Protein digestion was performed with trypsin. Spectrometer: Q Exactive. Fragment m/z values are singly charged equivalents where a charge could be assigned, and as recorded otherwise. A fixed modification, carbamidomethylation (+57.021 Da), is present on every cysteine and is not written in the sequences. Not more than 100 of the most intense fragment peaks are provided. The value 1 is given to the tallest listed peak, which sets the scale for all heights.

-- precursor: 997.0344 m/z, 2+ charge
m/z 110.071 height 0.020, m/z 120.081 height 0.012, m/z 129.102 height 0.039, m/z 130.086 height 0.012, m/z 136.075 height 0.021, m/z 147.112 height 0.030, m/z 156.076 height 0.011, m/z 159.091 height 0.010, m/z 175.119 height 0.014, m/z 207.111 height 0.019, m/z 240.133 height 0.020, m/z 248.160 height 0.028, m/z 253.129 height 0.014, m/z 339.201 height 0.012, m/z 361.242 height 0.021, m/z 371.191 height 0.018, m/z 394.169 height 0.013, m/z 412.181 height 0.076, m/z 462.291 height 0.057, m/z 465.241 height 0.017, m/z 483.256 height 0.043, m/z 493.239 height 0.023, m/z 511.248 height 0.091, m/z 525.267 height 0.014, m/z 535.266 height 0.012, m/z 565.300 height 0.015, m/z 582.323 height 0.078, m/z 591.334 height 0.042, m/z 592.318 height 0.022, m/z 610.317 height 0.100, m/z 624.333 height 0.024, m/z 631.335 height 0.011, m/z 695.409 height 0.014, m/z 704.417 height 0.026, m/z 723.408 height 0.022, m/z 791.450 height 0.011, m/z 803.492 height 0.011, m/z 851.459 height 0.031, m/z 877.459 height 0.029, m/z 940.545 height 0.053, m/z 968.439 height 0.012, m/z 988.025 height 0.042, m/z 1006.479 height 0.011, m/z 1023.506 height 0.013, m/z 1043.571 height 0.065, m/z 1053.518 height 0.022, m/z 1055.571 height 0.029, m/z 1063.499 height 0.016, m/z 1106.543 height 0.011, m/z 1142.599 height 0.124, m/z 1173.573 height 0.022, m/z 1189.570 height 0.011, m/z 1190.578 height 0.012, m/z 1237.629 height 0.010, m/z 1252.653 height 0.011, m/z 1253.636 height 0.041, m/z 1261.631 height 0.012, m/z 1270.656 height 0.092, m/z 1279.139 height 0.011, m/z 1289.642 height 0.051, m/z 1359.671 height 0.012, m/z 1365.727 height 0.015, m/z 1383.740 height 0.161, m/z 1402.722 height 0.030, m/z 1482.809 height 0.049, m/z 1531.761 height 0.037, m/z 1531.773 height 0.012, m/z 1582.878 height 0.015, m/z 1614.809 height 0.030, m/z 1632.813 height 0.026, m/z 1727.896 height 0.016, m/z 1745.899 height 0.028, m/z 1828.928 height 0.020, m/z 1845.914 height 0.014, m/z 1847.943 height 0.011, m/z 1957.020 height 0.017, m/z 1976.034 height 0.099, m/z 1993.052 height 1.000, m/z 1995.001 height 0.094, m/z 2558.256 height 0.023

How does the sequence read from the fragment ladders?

Taking the precursor at m/z 997.0344 with its charge of 2+, we get a neutral mass of 1992.054 Da.

y ions: C-terminus first, starting mass water plus a proton (19.018):
y1 147.112: +128.094 = K
y2 248.160: +101.048 = T
y3 361.242: +113.082 = L/I
y4 462.291: +101.049 = T
y5 591.334: +129.043 = E
y6 704.417: +113.083 = L/I
y7 803.492: +99.075 = V
y8 940.545: +137.053 = H
y9 1055.571: +115.026 = D
y10 1142.599: +87.028 = S
y11 1270.656: +128.057 = Q
y12 1383.740: +113.084 = L/I
y13 1482.809: +99.069 = V
From: last y ion; to: whole peptide (MH+); difference: 510.25 = a gap that this step does not resolve

b ladder, starting at 1.007 for a proton, read from the N-terminus:
b? 240.133: +239.126 = a gap that this step does not resolve
b? 412.181: +172.048 = a gap that may be D + G (this step gives no order)
b? 511.248: +99.067 = V
b? 610.317: +99.069 = V
b? 723.408: +113.091 = L/I
b? 851.459: +128.051 = Q
b? 1053.518: +202.059 = a gap that may be A + M, or D + S (this step gives no order)
b? 1190.578: +137.060 = H
b? 1289.642: +99.064 = V
b? 1402.722: +113.080 = L/I
b? 1531.773: +129.051 = E
b? 1632.813: +101.040 = T
b? 1745.899: +113.086 = L/I
Between the last b ion and the whole peptide (MH+ - H2O): 229.15 = a gap that may be K + T (this step gives no order)

The steps fix <gap 239.126><gap 172.048>VVLQSDHVLETLTK, where a mass stands for residues that they leave open. I and L are not distinguished.

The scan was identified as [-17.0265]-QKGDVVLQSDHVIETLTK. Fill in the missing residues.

239.126 Da is [-17.0265]-QK, whose residues add up to 239.127.
172.048 Da is GD, whose residues add up to 172.048.
Peptide mass: 1992.053 Da (calculated).

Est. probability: 99%
Matched peaks: 110.071 imm(H) | 129.102 y1-H2O | 130.086 y1-NH3 | 147.112 y1 | 240.133 b2 | 248.160 y2 | 361.242 y3 | 371.191 GDVV internal | 394.169 b4-H2O | 412.181 b4 | 462.291 y4 | 465.241 DHVI internal | 483.256 a5 | 493.239 b5-H2O | 511.248 b5 | 582.323 a6 | 591.334 y5 | 610.317 b6 | 695.409 a7 | 704.417 y6 | 723.408 b7 | 791.450 y14^2+ | 803.492 y7 | 851.459 b8 | 877.459 y16^2+ | 940.545 y8 | 988.025 p-H2O^2+ | 1053.518 b10 | 1055.571 y9 | 1142.599 y10 | 1190.578 b11 | 1252.653 y11-H2O | 1253.636 y11-NH3 | 1270.656 y11 | 1289.642 b12 | 1365.727 y12-H2O | 1383.740 y12 | 1402.722 b13 | 1482.809 y13 | 1531.773 b14 | 1614.809 b15-H2O | 1632.813 b15 | 1727.896 b16-H2O | 1745.899 b16 | 1828.928 b17-H2O | 1993.052 p